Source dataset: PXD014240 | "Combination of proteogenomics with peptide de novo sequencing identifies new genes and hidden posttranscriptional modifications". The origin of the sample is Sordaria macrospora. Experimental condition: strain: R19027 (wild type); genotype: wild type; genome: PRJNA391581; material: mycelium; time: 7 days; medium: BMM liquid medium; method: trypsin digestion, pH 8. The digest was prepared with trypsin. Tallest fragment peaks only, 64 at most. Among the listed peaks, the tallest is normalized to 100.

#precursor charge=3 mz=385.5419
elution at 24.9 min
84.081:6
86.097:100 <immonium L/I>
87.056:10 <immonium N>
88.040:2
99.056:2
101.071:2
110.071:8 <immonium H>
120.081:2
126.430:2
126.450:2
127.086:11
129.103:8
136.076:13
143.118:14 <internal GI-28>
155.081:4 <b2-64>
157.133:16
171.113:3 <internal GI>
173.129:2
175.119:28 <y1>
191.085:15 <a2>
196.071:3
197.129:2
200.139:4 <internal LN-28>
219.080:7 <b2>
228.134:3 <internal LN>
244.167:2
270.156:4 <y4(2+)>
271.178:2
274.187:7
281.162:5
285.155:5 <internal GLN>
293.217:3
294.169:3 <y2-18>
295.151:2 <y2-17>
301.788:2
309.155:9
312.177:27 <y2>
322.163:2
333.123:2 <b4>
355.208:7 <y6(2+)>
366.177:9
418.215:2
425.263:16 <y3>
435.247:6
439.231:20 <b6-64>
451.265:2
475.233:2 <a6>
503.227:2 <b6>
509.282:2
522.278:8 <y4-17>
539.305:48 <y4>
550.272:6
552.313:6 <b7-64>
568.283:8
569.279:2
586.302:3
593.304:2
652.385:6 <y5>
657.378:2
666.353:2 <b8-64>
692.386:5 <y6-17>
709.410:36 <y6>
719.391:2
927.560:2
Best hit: M[Oxidation]AGGIGLNIHR
Match probability: 99%
Elemental formula: C48H83N17O14S; Matched intensity: 72%; Cleavages seen: 8 of 10; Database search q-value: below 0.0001; From protein: Ribonucleoside-diphosphate reductase (SMACR_07771, A0A8S8ZNK6); Position in protein: 244-254; Organism: Sordaria macrospora; Measured neutral mass: 1153.604 Da; Stretches of unproven order: M1-A2